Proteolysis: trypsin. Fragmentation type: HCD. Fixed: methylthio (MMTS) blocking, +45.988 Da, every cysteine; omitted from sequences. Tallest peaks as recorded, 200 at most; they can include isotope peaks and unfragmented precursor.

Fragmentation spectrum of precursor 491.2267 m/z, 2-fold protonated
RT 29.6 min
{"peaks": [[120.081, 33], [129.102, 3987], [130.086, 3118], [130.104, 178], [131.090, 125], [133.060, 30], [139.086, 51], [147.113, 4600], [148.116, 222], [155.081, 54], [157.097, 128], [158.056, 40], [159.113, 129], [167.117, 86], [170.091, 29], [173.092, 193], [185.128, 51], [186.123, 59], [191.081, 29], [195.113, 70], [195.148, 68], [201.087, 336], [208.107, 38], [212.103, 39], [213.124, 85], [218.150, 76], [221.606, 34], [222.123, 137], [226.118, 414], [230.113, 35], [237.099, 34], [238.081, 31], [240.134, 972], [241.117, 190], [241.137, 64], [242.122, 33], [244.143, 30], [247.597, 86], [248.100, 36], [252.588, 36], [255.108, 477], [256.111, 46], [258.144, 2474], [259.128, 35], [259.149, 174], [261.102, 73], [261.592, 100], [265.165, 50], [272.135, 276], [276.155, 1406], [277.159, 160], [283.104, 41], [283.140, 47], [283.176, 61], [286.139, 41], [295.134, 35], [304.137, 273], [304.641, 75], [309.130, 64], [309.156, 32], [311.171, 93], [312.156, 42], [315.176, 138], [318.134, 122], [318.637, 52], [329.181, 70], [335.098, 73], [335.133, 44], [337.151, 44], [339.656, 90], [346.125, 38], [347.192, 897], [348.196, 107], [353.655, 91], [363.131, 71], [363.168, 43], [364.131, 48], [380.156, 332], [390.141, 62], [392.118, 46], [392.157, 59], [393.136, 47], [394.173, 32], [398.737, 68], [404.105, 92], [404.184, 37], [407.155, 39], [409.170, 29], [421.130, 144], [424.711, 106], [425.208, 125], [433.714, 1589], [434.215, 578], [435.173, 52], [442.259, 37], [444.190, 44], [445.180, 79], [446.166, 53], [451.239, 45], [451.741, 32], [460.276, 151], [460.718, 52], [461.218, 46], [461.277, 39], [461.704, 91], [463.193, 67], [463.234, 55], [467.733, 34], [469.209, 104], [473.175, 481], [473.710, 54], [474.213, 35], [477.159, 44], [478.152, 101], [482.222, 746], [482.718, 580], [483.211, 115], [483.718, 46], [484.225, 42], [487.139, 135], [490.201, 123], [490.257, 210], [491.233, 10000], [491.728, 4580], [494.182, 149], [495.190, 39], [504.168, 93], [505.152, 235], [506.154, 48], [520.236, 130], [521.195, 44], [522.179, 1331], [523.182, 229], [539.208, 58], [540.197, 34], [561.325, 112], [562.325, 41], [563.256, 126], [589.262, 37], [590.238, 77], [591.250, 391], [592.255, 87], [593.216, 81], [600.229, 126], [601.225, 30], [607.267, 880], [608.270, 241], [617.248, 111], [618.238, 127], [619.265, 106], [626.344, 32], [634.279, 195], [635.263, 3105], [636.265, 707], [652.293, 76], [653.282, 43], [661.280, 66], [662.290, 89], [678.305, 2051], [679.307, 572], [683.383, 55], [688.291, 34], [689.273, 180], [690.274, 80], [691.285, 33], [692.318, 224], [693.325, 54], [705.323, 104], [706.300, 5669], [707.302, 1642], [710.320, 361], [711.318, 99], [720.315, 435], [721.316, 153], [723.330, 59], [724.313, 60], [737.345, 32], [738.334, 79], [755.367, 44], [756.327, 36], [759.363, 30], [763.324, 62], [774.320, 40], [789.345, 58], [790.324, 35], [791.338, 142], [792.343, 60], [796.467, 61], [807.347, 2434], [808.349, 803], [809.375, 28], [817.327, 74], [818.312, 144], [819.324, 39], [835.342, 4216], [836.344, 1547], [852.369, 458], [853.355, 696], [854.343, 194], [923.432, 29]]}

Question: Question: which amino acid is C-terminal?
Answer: It is lysine (K).

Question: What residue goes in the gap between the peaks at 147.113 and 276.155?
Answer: Gap: 129.042 | Match: glutamate (E) | Residue mass: 129.043

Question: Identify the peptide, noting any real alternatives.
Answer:
#1 DRCTLAEK | 0.99

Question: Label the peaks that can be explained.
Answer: y1-H2O (129.10), y1-NH3 (130.09), y1-H2O+i (130.10), y1-NH3+i (131.09), y1 (147.11), y1+i (148.12), int(AE-CO) (173.09), int(LA) (185.13), int(AE) (201.09), a2 (244.14), b4-H2O²⁺ (252.59), b2-NH3 (255.11), b2-NH3+i (256.11), y2-H2O (258.14), y2-NH3 (259.13), y2-H2O+i (259.15), b4²⁺ (261.59), b2 (272.14), y2 (276.16), y2+i (277.16), b5-H2O²⁺ (309.13), b5²⁺ (318.13), b5²⁺+i (318.64), y3-H2O (329.18), y3 (347.19), y3+i (348.20), b6²⁺ (353.66), a3 (393.14), b3-NH3 (404.11), int(RCT) (407.16), b7-H2O²⁺ (409.17), b3 (421.13), y7-H2O²⁺ (424.71), y7²⁺ (433.71), y7²⁺+i (434.22), int(CTLA) (435.17), y4 (460.28), y4+i (461.28), parent-H2O²⁺ (482.22), a4 (494.18), a4+i (495.19), b4-H2O (504.17), b4-NH3 (505.15), b4-NH3+i (506.15), int(RCTL) (520.24), b4 (522.18), b4+i (523.18), y5 (561.33), y5+i (562.33), a5 (607.27), a5+i (608.27), b5-H2O (617.25), b5-NH3 (618.24), b5 (635.26), b5+i (636.27), a6 (678.31), a6+i (679.31), b6-H2O (688.29), b6-NH3 (689.27), b6-NH3+i (690.27), b6 (706.30), b6+i (707.30), y6 (710.32), y6+i (711.32), a7 (807.35), a7+i (808.35), b7-H2O (817.33), b7-NH3 (818.31), b7 (835.34), b7+i (836.34)

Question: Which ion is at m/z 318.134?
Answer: You are looking at b5²⁺ at m/z 318.134, which corresponds to the first 5 residues (DRCTL), charge 2+.

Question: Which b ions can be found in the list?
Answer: b2, b3, b4, b5, b6 and b7.

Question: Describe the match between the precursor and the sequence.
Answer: Theory gives m/z 491.2282; the error is then -3.1 ppm.